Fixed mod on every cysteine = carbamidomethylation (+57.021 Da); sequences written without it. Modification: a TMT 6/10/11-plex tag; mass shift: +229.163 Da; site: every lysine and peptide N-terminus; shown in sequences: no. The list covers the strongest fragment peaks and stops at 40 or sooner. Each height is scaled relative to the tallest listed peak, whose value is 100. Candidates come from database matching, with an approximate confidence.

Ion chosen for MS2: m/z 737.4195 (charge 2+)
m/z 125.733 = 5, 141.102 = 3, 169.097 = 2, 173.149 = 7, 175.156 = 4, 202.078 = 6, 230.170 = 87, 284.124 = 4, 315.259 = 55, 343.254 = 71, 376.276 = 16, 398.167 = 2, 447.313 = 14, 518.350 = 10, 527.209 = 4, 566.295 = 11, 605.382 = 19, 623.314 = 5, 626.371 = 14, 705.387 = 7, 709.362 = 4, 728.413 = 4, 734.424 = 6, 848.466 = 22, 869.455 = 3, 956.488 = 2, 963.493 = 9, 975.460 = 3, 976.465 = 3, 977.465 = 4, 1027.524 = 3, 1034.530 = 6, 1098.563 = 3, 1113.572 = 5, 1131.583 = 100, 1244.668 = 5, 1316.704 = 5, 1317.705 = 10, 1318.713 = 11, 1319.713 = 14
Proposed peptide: IPADNESAAK [near certain, 99%]
Modifications: only the fixed ones | Chemical formula: C58[13C]8H110N14[15N]2O21 | Theoretical neutral mass: 1472.8241 Da | Error: +0.3 ppm | Intensity explained: 83% | Bond coverage: 9 of 9 | Protein: Dienelactone hydrolase family protein (EU348_07185, A0A411DKU0) | Protein positions: 87-96 | Observed mass: 1472.824 Da | Residues whose order the peaks leave open: none
Assignments: int(PA-CO) at 141.102, int(PA) at 169.097, intact tag at 230.170, int(PAD) at 284.124, a1 at 315.259, b1 at 343.254, y1 at 376.276, int(PADN) at 398.167, y2 at 447.313, y3 at 518.350, int(PADNE) at 527.209, y9++ at 566.295, y4 at 605.382, b4 at 626.371, precursor-H2O++ at 728.413, y5 at 734.424, y6 at 848.466, b6 at 869.455, b7 at 956.488, y7 at 963.493, b8 at 1027.524, y8 at 1034.530, b9 at 1098.563, y9-H2O at 1113.572, y9 at 1131.583

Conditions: Source organism: Chryseobacterium sp. P567. Conditions of this sample: strain: WX1; material: cells; time: 24 h; medium: doxycycline degradation medium. Proteolysis was carried out with trypsin. Instrument used: Orbitrap Exploris 480. Fragmentation used: HCD.